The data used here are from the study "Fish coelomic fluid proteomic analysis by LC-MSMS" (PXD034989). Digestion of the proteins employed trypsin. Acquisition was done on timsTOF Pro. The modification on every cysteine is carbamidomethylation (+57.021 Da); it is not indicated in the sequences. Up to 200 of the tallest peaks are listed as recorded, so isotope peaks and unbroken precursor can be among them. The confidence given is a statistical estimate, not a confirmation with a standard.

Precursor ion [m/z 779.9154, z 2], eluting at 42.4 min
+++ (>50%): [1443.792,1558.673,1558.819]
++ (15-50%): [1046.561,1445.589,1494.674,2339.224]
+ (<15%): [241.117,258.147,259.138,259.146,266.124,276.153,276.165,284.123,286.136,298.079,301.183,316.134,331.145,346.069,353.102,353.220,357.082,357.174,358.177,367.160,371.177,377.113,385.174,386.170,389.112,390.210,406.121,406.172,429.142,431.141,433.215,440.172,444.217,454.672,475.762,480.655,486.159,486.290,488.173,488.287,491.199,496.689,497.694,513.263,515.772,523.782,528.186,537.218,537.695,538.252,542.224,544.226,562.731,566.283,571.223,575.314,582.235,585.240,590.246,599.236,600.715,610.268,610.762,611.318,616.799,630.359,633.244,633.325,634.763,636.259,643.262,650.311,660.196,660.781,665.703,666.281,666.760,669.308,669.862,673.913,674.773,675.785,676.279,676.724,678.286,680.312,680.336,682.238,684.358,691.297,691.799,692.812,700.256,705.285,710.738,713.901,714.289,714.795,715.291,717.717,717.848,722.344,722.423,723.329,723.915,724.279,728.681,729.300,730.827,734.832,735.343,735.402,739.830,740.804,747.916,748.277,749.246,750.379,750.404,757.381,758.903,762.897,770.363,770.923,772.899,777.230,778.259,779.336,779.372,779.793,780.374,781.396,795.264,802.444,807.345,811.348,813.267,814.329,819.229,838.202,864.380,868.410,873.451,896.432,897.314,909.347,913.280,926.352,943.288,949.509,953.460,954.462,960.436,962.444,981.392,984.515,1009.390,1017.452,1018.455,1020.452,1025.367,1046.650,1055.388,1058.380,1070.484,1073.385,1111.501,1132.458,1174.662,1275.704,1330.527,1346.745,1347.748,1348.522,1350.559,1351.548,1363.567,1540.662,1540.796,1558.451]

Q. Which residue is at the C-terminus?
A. R, arginine.

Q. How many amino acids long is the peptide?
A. It has 14 residues.

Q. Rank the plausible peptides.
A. {"DPATKPFQVVAETR": "very high"}

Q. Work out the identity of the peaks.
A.
  259.138 y2-NH3
  276.165 y2
  284.123 b3
  357.174 a4
  367.160 b4-H2O
  385.174 b4
  513.263 b5
  523.782 y9 2+
  575.314 y5
  633.325 b12-H2O 2+
  684.358 b13-NH3 2+
  713.901 y13-NH3 2+
  757.381 b7
  770.923 precursor-H2O 2+
  802.444 y7
  868.410 b8-NH3
  949.509 y8
  984.515 b9
  1046.561 y9
  1174.662 y10
  1275.704 y11
  1346.745 y12
  1347.748 y12 isotope
  1443.792 y13
  1558.819 precursor